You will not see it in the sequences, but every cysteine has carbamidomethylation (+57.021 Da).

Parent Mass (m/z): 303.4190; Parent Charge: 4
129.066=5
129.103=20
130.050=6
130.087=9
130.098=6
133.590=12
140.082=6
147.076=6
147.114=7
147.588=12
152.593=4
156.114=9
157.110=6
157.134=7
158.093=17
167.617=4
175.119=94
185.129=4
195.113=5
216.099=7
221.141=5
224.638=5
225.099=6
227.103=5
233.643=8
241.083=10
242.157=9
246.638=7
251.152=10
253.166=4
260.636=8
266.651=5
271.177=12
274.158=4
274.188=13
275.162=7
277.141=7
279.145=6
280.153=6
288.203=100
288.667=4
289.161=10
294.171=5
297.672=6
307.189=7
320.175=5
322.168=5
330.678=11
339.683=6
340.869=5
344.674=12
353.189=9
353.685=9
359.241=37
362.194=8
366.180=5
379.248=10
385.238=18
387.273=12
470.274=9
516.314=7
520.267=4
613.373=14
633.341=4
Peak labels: 288.203 y2, 175.119 y1, 359.241 y3, 158.093 y1-NH3, 271.177 y2-NH3, 379.248 b3, 289.161 b5-NH3(2+), 251.152 int(IH), 470.274 y4-H2O, 353.189 b6-H2O(2+), 233.643 b4(2+), 362.194 b6(2+), 216.099 int(SQ), 157.134 int(AL-CO), 225.099 int(HS), 297.672 b5(2+), 157.110 y1-H2O, 224.638 b4-H2O(2+), 185.129 int(AL), 288.667 b5-H2O(2+)
Likeliest peptide: KIHSQEEALR
Estimated probability: 99%
Mods: none
Formula: C51H87N17O17
Mass error: +0.3 ppm
Matched intensity: 52%
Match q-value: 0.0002
Species: Homo sapiens
Order not fixed by the main ion series: K1-H3

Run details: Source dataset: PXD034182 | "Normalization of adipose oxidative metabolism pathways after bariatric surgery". The sample comes from Homo sapiens. Sample details: material: subcutaneous abdominal adipose tissue; clinical group: morbid obesity; time: baseline (at surgery). Proteolytic enzyme: trypsin. Acquisition details: instrument Q Exactive HF, fragmentation HCD.